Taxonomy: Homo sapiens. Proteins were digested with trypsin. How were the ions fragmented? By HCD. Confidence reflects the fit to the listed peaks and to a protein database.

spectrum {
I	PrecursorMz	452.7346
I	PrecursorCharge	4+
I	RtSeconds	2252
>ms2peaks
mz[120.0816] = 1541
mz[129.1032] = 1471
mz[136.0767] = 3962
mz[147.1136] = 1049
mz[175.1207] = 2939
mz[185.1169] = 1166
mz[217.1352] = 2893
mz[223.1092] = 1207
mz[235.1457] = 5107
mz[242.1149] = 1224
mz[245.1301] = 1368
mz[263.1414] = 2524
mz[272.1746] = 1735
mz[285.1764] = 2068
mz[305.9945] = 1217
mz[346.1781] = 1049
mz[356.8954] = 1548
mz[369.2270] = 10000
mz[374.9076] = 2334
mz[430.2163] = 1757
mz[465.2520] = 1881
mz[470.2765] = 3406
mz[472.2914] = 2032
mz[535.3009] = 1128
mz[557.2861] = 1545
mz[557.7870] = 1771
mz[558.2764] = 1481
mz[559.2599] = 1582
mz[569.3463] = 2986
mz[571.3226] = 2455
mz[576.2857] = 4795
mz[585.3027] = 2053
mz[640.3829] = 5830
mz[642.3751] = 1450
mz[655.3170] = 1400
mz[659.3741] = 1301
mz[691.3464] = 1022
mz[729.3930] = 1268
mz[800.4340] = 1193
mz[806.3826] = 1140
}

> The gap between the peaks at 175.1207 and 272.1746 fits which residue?
The gap is 97.0539, which matches proline (P), residue mass 97.0528.

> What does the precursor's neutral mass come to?
1806.909 Da, obtained as 4 × (m/z − 1.00728).

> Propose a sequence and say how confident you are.
#1 KSMTQPFTSASATTPPR | high

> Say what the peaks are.
369.2270: y3
576.2857: b5
470.2765: y4
175.1207: y1
217.1352: int(PF-CO)
571.3226: y5
430.2163: b4-H2O
272.1746: y2
559.2599: b5-NH3
120.0816: F immonium
558.2764: b5-H2O
245.1301: int(PF)
729.3930: y7
800.4340: y8
185.1169: y3²⁺
346.1781: int(PFT)

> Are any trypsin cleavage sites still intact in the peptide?
The count is 1, after K1.

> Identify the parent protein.
Ly6/PLAUR domain-containing protein 5 (LYPD5, Q6UWN5), residues 216 to 232.

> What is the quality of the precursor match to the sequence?
Against the calculated m/z of 452.7306, the error is +8.8 ppm.